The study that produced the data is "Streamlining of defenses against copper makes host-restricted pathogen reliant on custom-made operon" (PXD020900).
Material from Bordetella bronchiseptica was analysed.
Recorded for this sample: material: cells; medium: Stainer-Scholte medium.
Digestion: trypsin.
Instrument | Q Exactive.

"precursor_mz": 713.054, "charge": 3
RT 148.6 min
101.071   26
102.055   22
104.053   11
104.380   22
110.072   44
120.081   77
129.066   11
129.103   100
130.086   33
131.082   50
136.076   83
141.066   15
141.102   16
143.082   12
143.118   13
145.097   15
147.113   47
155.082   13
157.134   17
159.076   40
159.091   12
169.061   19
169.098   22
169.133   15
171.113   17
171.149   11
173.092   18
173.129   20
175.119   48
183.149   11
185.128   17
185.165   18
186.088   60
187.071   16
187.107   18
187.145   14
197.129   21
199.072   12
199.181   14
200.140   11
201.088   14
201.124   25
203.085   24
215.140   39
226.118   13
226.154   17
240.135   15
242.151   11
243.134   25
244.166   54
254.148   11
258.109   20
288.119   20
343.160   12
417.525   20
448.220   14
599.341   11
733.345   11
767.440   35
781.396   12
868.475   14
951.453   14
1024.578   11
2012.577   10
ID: SALNDELEKIEKPAGIANPK - 90%
Chemical formula: C93H157N25O32
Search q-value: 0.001
From protein: N-acetyltransferase YedL (L490_4162, A0ABR4RII4)
Protein positions: 528-547
Residues whose order the peaks leave open: S1-A2, L3-I10, E11-K12, P13-N18
Ion assignments: 102.055 Imm-E, 129.103 y1-H2O+, 130.086 y1-NH3+, 131.082 a2+, 141.066 b2-H2O+, 147.113 y1+, 159.076 b2+, 226.118 internal-PAG, 226.154 y2-H2O+, 242.151 internal-AGI, 244.166 y2+, 254.148 b3-H2O+, 343.160 internal-LND, 767.440 y8+, 1024.578 y10+